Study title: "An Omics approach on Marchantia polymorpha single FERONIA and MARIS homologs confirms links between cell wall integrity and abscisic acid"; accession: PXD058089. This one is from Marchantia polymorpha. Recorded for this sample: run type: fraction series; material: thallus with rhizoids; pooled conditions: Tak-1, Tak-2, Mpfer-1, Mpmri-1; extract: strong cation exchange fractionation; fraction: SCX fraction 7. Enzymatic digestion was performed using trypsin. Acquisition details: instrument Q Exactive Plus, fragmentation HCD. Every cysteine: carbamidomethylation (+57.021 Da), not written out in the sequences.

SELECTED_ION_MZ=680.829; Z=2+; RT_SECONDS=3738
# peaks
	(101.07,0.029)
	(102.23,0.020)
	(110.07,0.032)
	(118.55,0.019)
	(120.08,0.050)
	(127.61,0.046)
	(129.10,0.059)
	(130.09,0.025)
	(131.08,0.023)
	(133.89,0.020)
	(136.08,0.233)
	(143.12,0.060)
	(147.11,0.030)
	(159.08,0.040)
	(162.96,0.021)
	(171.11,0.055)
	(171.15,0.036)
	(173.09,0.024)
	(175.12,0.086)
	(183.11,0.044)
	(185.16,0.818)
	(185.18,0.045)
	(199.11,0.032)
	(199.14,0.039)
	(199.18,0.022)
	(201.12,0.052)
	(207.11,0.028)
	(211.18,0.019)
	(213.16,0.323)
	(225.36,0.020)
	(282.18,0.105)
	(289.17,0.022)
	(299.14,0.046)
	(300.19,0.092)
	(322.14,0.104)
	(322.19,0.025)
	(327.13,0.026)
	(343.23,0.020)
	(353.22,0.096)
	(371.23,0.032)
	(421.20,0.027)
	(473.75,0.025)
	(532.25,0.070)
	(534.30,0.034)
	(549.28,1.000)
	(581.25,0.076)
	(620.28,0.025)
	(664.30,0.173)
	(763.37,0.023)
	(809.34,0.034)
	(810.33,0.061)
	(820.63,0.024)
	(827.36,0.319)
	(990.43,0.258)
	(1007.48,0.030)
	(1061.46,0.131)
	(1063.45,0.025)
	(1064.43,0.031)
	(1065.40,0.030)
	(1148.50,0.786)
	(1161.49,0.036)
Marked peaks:
- 175.12: y1
- 289.17: y2
- 549.28: y4
- 664.30: y5
- 827.36: y6
- 990.43: y7
- 1061.46: y8
- 1148.50: y9
- 213.16: b2
- 300.19: b3
- 371.23: b4
- 532.25: y4-NH3
- 282.18: b3-H2O
- 353.22: b4-H2O
- 185.16: a2
- 343.23: a4
- 131.08: int SA-CO
- 159.08: int SA
- 183.11: int IS-H2O
- 201.12: int IS
- 299.14: int YY-CO
- 322.14: int SAY
- 327.13: int YY
- 136.08: imm. Y
Peptide call: VISAYYDPYNR
Assignment confidence: 99%
Modified residues: none | Elemental formula: C63H89N15O19 | Monoisotopic mass: 1359.6459 Da | Bonds covered: 8 of 10 | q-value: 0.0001 | Organism: Marchantia polymorpha | Measured neutral mass: 1359.643 Da | Order not fixed by the main ion series: V1-I2, P8-Y9